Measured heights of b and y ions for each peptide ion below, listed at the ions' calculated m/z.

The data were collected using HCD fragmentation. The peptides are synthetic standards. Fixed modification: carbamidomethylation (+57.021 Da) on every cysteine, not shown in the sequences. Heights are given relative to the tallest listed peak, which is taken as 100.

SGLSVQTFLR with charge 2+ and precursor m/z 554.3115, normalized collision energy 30
145.061=6 <b2>
175.119=8 <y1>
258.145=24 <b3>
288.203=6 <y2>
332.692=3 <y5^2+>
345.177=15 <b4>
382.227=3 <y6^2+>
425.743=2 <y7^2+>
435.271=10 <y3>
444.245=4 <b5>
482.285=5 <y8^2+>
536.319=33 <y4>
664.378=81 <y5>
763.446=46 <y6>
850.478=100 <y7>
963.562=5 <y8>
1020.584=1 <y9>

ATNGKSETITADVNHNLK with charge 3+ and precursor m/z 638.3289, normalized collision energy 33
147.113=33 <y1>
173.092=47 <b2>
260.197=10 <y2>
313.174=3 <y5^2+>
344.156=6 <b4>
362.709=14 <y6^2+>
374.240=25 <y3>
395.190=4 <b8^2+>
420.222=19 <y7^2+>
455.741=31 <y8^2+>
472.251=4 <b5>
502.256=6 <b10^2+>
506.265=44 <y9^2+>
511.299=32 <y4>
559.283=5 <b6>
625.342=48 <y5>
721.368=15 <y13^2+>
724.410=40 <y6>
785.415=5 <y14^2+>
789.374=88 <b8>
813.926=15 <y15^2+>
827.395=6 <b16^2+>
839.437=86 <y7>
870.947=13 <y16^2+>
902.458=33 <b9>
910.474=80 <y8>
1011.522=100 <y9>
1124.606=5 <y10>
1189.570=6 <b12>
1225.654=5 <y11>
1441.728=4 <y13>

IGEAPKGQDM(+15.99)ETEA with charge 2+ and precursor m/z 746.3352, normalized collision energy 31
171.113=68 <b2>
219.098=25 <y2>
300.155=100 <b3>
320.145=40 <y3>
371.193=88 <b4>
448.727=25 <b9^2+>
522.245=35 <b10^2+>
561.243=10 <y10^2+>
586.766=56 <b11^2+>
637.290=33 <b12^2+>
701.811=14 <b13^2+>
781.420=28 <b8>
896.447=35 <b9>
1043.483=28 <b10>
1121.478=53 <y10>
1172.525=33 <b11>
1273.573=21 <b12>